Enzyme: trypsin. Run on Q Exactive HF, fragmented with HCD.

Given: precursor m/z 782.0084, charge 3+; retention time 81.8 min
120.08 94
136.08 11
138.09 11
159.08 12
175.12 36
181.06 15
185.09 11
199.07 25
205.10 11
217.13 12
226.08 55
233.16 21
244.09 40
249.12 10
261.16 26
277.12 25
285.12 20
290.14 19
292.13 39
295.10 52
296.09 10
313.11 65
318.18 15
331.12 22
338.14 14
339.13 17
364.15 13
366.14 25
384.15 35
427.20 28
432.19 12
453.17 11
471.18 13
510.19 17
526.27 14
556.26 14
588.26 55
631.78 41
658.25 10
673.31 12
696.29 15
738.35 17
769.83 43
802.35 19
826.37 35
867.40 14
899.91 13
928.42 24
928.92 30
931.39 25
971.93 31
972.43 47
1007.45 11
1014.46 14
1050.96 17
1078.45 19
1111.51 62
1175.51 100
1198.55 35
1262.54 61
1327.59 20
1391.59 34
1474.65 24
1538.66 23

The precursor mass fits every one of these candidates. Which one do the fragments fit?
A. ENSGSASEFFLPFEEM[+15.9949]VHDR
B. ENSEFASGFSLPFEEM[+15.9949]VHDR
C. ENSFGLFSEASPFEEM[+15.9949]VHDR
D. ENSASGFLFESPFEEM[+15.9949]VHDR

Option D.

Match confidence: 0.99
Annotated peaks: 175.12: y1, 290.14: y2, 427.20: y3, 526.27: y4, 673.31: y5, 802.35: y6, 931.39: y7, 1078.45: y8, 1175.51: y9, 588.26: y9^2, 1262.54: y10, 631.78: y10^2, 1391.59: y11, 696.29: y11^2, 1538.66: y12, 769.83: y12^2, 826.37: y13^2, 899.91: y14^2, 928.42: y15^2, 971.93: y16^2, 1007.45: y17^2, 1050.96: y18^2, 244.09: b2, 331.12: b3, 738.35: y6-64, 867.40: y7-64, 1014.46: y8-64, 1111.51: y9-64, 556.26: y9-64^2, 1198.55: y10-64, 1327.59: y11-64, 1474.65: y12-64, 226.08: b2-18, 313.11: b3-18, 384.15: b4-18, 471.18: b5-18, 159.08: internal-SA, 185.09: internal-SP, 205.10: internal-GF, 233.16: internal-FL-28, 249.12: internal-FE-28, 261.16: internal-FL, 277.12: internal-FE, 292.13: internal-SGF, 318.18: internal-GFL, 364.15: internal-FES, 120.08: F immonium, 928.92: y15^2 isotope, 972.43: y16^2 isotope